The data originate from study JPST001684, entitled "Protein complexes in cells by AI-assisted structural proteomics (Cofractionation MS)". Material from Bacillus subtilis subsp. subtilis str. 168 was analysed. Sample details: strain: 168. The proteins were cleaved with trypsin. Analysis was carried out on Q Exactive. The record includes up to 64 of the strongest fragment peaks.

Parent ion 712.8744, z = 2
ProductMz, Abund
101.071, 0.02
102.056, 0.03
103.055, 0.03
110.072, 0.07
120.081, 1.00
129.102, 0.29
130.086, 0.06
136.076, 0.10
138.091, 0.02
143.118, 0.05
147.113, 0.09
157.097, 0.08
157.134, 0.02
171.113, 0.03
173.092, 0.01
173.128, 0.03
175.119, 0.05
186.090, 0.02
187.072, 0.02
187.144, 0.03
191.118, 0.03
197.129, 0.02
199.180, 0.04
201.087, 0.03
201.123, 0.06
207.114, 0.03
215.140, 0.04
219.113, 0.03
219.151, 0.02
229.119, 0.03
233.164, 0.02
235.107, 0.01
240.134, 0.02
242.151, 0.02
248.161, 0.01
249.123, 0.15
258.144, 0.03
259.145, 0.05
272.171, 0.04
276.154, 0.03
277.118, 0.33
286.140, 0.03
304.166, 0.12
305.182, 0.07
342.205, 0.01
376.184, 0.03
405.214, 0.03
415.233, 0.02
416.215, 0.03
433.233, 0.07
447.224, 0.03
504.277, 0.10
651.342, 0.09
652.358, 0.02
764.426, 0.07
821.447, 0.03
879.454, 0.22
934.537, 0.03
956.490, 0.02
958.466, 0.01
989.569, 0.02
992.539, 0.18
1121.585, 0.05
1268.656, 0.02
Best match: GVFEIDLFAQGTK
Certainty: near certain
Backbone bonds with an ion: 11 of 12
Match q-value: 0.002
Protein's organism: Bacillus subtilis
Precursor neutral mass: 1423.734 Da
Specificity: one end was not made by the enzyme
Order taken from the database: G1-V2
Ions assigned:
  101.071 imm Q
  102.056 imm E
  120.081 imm F
  129.102 a2+
  130.086 y1-NH3+
  147.113 y1+
  157.097 b2+
  191.118 FA-CO internal
  201.123 ID-CO internal
  219.113 FA internal
  229.119 ID internal
  248.161 y2+
  249.123 FE-CO internal
  277.118 FE internal
  304.166 b3+
  305.182 y3+
  342.205 IDL internal
  376.184 VFE internal
  415.233 y4-H2O+
  416.215 y4-NH3+
  433.233 y4+
  447.224 DLFA internal
  504.277 y5+
  651.342 y6+
  764.426 y7+
  879.454 y8+
  992.539 y9+
  1121.585 y10+
  1268.656 y11+